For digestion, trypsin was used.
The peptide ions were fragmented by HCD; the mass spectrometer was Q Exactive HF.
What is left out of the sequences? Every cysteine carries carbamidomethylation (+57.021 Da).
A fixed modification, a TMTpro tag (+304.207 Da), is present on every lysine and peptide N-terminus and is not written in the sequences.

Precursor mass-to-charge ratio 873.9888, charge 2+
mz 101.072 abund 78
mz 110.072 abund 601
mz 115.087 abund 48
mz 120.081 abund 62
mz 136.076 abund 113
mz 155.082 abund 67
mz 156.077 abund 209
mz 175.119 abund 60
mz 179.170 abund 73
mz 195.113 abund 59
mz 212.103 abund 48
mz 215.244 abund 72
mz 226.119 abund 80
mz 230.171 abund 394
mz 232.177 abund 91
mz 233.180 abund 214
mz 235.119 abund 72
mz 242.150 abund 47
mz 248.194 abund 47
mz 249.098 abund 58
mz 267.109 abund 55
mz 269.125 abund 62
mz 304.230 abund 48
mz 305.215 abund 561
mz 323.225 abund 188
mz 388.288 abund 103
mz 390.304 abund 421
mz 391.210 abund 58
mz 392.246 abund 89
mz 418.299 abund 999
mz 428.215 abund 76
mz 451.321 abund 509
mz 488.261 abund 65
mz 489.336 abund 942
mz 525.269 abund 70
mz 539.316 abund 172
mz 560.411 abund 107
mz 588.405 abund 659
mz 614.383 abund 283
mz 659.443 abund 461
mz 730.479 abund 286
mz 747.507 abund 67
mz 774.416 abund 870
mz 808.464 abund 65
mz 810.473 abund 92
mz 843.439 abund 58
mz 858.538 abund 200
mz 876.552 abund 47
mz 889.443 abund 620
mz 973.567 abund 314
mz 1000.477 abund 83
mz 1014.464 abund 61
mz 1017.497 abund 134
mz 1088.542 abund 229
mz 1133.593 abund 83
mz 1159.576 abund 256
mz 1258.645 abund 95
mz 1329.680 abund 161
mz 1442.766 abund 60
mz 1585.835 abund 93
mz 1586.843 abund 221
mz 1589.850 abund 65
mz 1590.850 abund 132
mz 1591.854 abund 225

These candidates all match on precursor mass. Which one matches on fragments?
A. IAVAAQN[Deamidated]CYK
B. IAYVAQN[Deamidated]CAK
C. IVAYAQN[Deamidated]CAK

The peptide is IAVAAQN[Deamidated]CYK (A).

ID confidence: confident, 99%
Matched peaks: 418.299 -> b1, 489.336 -> b2, 774.416 -> y3, 588.405 -> b3, 889.443 -> y4, 305.215 -> cleaved tag, 451.321 -> y1, 659.443 -> b4, 390.304 -> a1, 973.567 -> b7, 730.479 -> b5, 614.383 -> y2, 1159.576 -> y7, 1088.542 -> y6, 858.538 -> b6, 1329.680 -> y9, 1017.497 -> y5, 136.076 -> immonium Y, 560.411 -> a3, 1258.645 -> y8, 1133.593 -> b8, 1000.477 -> y5-NH3, 101.072 -> immonium Q, 242.150 -> AVA internal